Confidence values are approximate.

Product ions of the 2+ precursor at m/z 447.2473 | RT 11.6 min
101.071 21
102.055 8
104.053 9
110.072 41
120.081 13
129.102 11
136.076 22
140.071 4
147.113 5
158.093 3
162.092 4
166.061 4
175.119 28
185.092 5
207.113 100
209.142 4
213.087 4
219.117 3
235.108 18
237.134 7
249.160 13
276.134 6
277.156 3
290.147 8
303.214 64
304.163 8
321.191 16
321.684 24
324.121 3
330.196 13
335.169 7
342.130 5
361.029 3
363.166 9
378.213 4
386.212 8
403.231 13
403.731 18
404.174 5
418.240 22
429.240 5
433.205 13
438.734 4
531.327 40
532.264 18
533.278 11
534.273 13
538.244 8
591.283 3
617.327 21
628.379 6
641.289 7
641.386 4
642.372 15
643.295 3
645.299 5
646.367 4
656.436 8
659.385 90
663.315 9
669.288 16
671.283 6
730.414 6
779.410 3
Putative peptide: SFQIDKR
Probability correct: 0.99
PTMs: none
Molecular formula: C39H64N12O12
Calculated mass: 892.4767 Da
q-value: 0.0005
From protein: Methyltransferase related protein (MMP1307, Q6LXP2)
Peak assignments:
y1 175.119
y2 303.214
y3 418.240
y4 531.327
y5 659.385
y5++ 330.196
y6++ 403.731
b2 235.108
b3 363.166
b5 591.283
y1-NH3 158.093
y5-H2O++ 321.191
y5-NH3++ 321.684
a2 207.113
a3 335.169
parent-NH3++ 438.734
internal FQ 276.134
imm Q 101.071
imm F 120.081

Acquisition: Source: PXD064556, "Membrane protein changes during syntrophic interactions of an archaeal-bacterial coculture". Species in the dataset: Nitratidesulfovibrio vulgaris str. Hildenborough and Methanococcus maripaludis S2. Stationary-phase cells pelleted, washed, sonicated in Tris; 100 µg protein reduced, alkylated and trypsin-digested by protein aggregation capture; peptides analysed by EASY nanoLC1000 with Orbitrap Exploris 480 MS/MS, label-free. The sample: treatment: monoculture; material: whole cells; medium: CCMA medium, anaerobic, 37 °C; time: stationary phase. Digestion: trypsin. Instrument = Orbitrap Exploris 480; fragmentation = HCD.